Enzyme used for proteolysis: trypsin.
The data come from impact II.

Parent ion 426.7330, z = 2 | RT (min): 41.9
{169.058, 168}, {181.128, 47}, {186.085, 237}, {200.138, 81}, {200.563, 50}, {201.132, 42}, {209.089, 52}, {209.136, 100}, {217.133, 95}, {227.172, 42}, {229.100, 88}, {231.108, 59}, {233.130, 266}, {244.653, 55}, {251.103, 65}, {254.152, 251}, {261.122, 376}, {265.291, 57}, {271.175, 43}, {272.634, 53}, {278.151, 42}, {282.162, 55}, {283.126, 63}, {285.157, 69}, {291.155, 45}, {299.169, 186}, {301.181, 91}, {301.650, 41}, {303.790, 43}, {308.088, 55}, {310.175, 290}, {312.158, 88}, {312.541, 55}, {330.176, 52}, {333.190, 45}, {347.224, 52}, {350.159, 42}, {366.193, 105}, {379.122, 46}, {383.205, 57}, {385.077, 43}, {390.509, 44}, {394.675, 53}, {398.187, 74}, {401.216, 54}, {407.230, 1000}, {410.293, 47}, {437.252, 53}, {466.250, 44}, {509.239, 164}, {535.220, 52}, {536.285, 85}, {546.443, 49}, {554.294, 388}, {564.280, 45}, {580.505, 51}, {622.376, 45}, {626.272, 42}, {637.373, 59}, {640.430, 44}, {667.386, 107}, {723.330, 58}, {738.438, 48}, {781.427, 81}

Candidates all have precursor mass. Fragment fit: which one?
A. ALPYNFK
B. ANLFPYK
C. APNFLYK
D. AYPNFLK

The answer is B.

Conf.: confident, 98%
Peak assignments: 169.058 b2-NH3 | 186.085 b2 | 271.175 a3 | 299.169 b3 | 310.175 y2 | 407.230 y3 | 536.285 y4-H2O | 554.294 y4 | 667.386 y5 | 781.427 y6